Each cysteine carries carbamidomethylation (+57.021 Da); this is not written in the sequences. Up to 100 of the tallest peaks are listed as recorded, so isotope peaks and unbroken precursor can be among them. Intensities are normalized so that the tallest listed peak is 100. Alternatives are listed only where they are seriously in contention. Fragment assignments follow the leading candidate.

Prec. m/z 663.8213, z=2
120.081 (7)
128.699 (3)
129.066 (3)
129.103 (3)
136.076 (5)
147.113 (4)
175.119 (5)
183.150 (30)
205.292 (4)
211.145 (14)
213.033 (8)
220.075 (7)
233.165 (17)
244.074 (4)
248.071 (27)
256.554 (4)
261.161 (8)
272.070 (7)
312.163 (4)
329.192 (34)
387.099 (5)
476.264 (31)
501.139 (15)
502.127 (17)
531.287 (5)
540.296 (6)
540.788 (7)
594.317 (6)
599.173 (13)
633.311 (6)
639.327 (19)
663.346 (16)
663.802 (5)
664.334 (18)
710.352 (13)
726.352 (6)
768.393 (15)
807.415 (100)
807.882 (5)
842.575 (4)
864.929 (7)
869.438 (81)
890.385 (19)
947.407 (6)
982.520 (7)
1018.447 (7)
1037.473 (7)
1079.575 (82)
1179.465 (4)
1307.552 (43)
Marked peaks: y1 +K (147.11), y5 (594.32), y7 +SS (768.39), y8 +T (869.44), y9 +I (982.52), y10 +P (1079.58), y10++ (540.30), b2 +SC (248.07), y1-H2O (129.10), y10-H2O++ (531.29), a2 (220.08), Imm-F (120.08)
Ranked matches:
1. SCPITSSSNFVK 0.99
Chemical formula: C56H91N15O20S; Monoisotopic mass: 1325.6286 Da; Precursor mass error: -0.4 ppm; Bond coverage: 6 of 11; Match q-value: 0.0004; Measured neutral mass: 1325.628 Da; Residues the ladder does not order: S1-C2, S8-V11

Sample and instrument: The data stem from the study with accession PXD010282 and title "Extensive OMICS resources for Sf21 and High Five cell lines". Species listed for the study: Spodoptera frugiperda and Trichoplusia ni. Digestion protease: trypsin. The peak lists were processed by MaxQuant, which moves fragments of known charge to their 1+ m/z.